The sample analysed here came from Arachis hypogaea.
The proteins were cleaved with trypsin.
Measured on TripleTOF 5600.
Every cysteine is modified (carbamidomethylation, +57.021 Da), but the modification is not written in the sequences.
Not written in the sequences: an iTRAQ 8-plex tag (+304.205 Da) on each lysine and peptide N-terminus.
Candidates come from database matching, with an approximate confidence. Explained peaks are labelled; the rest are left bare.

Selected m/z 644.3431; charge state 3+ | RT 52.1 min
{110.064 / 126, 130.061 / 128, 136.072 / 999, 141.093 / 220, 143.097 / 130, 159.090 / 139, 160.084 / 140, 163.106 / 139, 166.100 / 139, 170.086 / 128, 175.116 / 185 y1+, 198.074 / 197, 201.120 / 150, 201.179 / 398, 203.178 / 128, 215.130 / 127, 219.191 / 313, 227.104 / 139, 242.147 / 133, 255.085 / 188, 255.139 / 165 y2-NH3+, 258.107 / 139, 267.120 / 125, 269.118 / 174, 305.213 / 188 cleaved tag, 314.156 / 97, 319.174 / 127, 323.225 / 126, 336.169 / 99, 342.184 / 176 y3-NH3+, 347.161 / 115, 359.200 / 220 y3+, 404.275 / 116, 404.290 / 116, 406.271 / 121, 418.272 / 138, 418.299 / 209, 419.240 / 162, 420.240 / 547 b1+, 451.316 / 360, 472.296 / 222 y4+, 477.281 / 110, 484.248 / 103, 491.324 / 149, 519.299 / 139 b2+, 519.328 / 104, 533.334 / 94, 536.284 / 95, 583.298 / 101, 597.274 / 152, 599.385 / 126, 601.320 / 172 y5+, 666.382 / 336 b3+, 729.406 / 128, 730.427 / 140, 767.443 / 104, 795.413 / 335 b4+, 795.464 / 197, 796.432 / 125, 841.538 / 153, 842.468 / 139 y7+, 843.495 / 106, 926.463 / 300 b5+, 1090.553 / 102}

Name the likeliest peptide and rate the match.
1. DVFEMYLQEISPR, 0.99